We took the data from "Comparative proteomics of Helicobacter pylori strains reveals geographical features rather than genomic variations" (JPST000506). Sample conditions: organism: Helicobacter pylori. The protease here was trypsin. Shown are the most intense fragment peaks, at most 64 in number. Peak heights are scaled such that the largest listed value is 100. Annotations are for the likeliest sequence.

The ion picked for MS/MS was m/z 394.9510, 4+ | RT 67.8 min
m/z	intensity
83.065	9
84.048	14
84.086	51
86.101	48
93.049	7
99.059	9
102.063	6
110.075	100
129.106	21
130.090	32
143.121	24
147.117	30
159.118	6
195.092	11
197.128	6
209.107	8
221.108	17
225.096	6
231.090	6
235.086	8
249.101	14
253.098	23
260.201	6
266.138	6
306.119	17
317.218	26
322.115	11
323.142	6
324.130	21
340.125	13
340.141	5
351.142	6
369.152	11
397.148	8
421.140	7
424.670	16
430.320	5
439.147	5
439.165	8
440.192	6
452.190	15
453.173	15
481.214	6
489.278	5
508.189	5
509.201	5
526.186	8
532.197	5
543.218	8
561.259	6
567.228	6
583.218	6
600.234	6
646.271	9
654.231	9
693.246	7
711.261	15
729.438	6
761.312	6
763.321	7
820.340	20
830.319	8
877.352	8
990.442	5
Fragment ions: 260.201 is y2, 729.438 is y6, 761.312 is b7, 830.319 is b8-H2O
Interpretation: ASVC(cam)VDESLLENIK
ID confidence: 0.60
Other possibilities: PRC(cam)FLMPENNGIK picked at isotope +1 (confidence 0.05)
More than one sequence is compatible with the scan.
Precursor neutral mass: 1575.775 Da